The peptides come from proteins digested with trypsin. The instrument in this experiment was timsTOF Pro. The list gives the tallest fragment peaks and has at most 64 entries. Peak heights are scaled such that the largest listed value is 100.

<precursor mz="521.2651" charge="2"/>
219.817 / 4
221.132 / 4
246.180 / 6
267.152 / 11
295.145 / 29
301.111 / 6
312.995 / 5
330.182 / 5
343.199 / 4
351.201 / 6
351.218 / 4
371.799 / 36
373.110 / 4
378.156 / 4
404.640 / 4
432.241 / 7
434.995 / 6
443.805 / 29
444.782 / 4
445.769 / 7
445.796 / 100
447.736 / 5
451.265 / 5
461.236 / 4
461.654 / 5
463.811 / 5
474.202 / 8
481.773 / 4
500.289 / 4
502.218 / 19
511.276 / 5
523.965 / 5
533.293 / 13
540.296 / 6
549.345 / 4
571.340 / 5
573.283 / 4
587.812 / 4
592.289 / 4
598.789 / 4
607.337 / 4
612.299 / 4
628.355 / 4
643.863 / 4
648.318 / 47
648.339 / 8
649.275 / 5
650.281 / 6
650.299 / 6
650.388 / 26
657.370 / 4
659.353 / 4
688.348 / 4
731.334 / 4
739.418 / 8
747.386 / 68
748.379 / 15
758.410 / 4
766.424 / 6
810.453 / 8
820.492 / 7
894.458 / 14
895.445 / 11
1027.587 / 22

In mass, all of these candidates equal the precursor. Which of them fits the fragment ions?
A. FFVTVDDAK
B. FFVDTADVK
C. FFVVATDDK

Answer: B
b and y ions with a match: 5 for A, 9 for B and 5 for C.

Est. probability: 99%
What each peak is:
  747.386 y7
  648.318 y6
  295.145 b2
  894.458 y8
  533.293 y5
  267.152 y5(2+)
  432.241 y4
  246.180 y2
  447.736 y8(2+)
  343.199 y3-18